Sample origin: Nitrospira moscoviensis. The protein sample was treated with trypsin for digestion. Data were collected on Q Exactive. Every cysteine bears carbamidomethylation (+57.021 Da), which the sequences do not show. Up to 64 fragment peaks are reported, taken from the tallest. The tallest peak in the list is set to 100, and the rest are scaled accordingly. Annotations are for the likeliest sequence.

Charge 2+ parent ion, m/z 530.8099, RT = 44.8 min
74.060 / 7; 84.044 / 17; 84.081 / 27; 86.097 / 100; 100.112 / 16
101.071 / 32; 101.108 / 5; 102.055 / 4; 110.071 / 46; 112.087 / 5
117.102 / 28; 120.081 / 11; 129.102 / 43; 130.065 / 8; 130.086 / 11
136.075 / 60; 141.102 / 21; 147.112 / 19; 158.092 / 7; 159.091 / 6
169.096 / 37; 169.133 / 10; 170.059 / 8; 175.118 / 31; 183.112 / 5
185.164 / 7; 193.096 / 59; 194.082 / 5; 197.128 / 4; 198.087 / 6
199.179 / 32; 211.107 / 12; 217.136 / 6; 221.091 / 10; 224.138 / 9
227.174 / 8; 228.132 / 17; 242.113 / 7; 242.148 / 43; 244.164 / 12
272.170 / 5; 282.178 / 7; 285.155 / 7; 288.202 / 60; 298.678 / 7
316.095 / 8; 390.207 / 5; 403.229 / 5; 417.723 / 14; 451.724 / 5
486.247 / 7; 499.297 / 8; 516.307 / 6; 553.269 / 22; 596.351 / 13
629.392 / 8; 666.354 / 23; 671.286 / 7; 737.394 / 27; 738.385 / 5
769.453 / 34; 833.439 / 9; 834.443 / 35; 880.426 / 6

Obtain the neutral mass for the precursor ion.
Subtract 1.00728 from the m/z and multiply the result by 2: 1059.605 Da.

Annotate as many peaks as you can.
immonium Q-NH3 at 84.044, immonium L/I at 86.097, immonium Q at 101.071, immonium R-NH3 at 112.087, immonium Y at 136.075, y1-NH3 at 158.092, y1 at 175.118, a2 at 199.179, b2 at 227.174, LPA internal at 282.178, y3 at 390.207, y7^2 at 417.723, y4 at 553.269, y5 at 666.354, y6 at 737.394, y7 at 834.443

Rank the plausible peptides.
ILPALYSQR
Posterior probability: 0.99
Likely co-fragmented peptide: VQGM(ox)ILDLR [z=2] - b2 at 228.132, b3 at 285.155, y2 at 288.202, y3 at 403.229, y4 at 516.307, y5 at 629.392